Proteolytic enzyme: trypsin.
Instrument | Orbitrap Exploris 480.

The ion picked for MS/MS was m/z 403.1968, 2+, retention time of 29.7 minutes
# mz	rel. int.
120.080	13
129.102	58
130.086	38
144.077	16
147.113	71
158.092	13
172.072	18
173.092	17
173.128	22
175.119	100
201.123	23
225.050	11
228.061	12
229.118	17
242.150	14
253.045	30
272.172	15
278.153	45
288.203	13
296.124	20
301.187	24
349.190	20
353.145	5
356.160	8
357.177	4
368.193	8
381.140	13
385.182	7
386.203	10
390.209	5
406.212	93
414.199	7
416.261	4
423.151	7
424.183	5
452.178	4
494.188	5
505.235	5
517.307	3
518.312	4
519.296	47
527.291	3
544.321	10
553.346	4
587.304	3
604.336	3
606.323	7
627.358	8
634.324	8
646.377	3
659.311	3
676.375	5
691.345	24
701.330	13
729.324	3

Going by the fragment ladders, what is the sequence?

The precursor ion (m/z 403.1968, charge 2+) has a neutral mass of 804.379 Da.

For the y series, read from the C-terminus and start from water plus a proton (19.018):
y1 147.113: +128.095 = K
y2 278.153: +131.040 = M
y3 349.190: +71.037 = A
y4 406.212: +57.022 = G
y5 519.296: +113.084 = L/I
y6 634.324: +115.028 = D
y7 691.345: +57.021 = G
Beyond the last y ion, up to the whole peptide (MH+): 114.04 = N

matched_peptide = NGDLGAMK; calculated_mass = 804.380 Da. Telling L from I takes more than these masses.

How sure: 99%
Interpreted peaks: 129.102 y1-H2O+ | 130.086 y1-NH3+ | 144.077 a2+ | 147.113 y1+ | 172.072 b2+ | 242.150 internal LGA | 278.153 y2+ | 349.190 y3+ | 357.177 internal DLGA | 406.212 y4+ | 519.296 y5+ | 634.324 y6+ | 691.345 y7+